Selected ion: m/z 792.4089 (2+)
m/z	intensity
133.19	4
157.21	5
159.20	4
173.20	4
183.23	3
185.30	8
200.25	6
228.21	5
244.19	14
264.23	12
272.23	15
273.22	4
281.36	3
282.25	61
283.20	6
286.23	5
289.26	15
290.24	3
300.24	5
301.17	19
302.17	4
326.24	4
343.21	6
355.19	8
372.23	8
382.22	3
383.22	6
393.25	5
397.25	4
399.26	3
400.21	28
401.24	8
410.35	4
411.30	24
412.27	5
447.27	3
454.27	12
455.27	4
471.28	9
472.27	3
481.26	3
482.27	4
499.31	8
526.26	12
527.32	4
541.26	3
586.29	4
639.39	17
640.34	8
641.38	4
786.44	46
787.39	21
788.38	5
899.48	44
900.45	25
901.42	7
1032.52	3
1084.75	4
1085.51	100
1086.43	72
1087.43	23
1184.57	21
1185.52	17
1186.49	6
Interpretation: VGDQVWLFIDEPR[Label:13C(6)15N(4)] - secure
Mods: a heavy SILAC label on R13 | Formula: C67[13C]6H108N14[15N]4O21 | Calculated monoisotopic mass: 1582.8019 Da | Explained intensity: 76% | Cleavages seen: 11 of 12 | Protein match: Alanine--tRNA ligase, cytoplasmic (AARS1, P49588) | Residues: 585-597 | Taxon: Homo sapiens | Observed mass: 1582.803 Da
Ions assigned: y1 = 185.30, y2 = 282.25, y3 = 411.30, y4 = 526.26, y5 = 639.39, y6 = 786.44, y7 = 899.48, y8 = 1085.51, y9 = 1184.57, b2 = 157.21, b3 = 272.23, b4 = 400.21, b5 = 499.31, y2-H2O = 264.23, y3-H2O = 393.25, b4-H2O = 382.22, b4-NH3 = 383.22, b5-H2O = 481.26, b5-NH3 = 482.27, a3 = 244.19, a4 = 372.23, a5 = 471.28, immonium W = 159.20, b4 iso1 = 401.24, y3 iso1 = 412.27, y4 iso1 = 527.32, y5 iso1 = 640.34, y6 iso1 = 787.39, y7 iso1 = 900.45, y8 iso1 = 1086.43, y9 iso1 = 1185.52

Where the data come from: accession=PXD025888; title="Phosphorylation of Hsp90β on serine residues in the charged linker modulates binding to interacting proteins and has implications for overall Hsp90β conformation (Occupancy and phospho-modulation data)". Derived from Homo sapiens. Spectra from Orbitrap Fusion. The fragment scans are low resolution (about ±0.5 m/z).